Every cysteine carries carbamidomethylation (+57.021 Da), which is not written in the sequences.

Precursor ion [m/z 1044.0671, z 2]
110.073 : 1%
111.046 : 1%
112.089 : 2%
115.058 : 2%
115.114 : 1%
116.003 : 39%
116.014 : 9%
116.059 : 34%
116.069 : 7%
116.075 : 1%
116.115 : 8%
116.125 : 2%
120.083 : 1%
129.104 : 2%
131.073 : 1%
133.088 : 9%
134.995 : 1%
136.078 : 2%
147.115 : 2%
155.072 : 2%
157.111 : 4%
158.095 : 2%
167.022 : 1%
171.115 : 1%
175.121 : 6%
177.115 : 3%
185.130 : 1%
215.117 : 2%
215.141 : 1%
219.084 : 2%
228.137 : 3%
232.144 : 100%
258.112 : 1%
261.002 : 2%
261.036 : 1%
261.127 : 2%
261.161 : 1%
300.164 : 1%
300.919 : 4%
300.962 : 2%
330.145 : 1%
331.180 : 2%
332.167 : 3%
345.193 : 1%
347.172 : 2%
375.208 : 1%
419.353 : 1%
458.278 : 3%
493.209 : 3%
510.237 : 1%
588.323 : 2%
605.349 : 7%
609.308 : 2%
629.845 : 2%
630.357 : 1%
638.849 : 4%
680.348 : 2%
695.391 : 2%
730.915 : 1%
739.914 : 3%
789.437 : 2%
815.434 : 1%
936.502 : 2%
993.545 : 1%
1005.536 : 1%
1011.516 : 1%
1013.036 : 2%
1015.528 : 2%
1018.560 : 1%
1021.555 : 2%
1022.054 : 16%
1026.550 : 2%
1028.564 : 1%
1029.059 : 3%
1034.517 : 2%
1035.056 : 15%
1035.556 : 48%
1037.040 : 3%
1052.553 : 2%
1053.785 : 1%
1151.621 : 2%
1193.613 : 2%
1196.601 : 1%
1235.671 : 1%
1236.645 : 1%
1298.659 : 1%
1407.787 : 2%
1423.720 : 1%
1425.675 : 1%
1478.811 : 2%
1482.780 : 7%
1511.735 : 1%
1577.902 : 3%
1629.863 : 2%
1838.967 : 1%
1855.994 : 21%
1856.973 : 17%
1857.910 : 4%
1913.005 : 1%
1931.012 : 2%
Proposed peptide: RSTIFPSFVGTTIAVYDGR
Estimated probability: 0.99
Not ruled out: none
PTMs: none | Chemical formula: C95H147N25O28 | Mass error: +16.7 ppm | Share of listed intensity explained: 55% | Bond coverage: 13 of 18 | Source protein: Small ribosomal subunit protein uS19 (rpsS, A0A1D2LH67) | Protein positions: 37-55
What each peak is: 112.089 is R-NH3 immonium, 120.083 is F immonium, 136.078 is Y immonium, 157.111 is y1-H2O, 158.095 is y1-NH3, 171.115 is int. AV, 175.121 is y1, 185.130 is int. IA, 215.117 is y2-NH3, 215.141 is int. TI, 232.144 is y2, 261.161 is int. IF, 330.145 is y3-NH3, 332.167 is int. FPS, 345.193 is b3, 347.172 is y3, 458.278 is b4, 493.209 is y4-NH3, 510.237 is y4, 588.323 is b5-NH3, 605.349 is b5, 609.308 is y5, 638.849 is b12-H2O++, 680.348 is y6, 695.391 is b13-H2O++, 730.915 is b14-H2O++, 739.914 is b14++, 789.437 is b7, 815.434 is y15++, 936.502 is b8, 1035.056 is prec-H2O++, 1035.556 is prec-NH3++, 1052.553 is y10, 1151.621 is y11, 1407.787 is b13, 1478.811 is b14, 1482.780 is y14, 1577.902 is b15, 1629.863 is y15, 1838.967 is b17-NH3, 1855.994 is b17, 1913.005 is b18, 1931.012 is y18

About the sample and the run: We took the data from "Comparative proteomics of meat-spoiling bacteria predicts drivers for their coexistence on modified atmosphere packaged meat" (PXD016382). Sample conditions: material: bacterial cells; medium: meat simulation medium; time: exponential growth phase. enzyme=trypsin. Peptides were fragmented with HCD and the spectra were recorded on Q Exactive HF-X.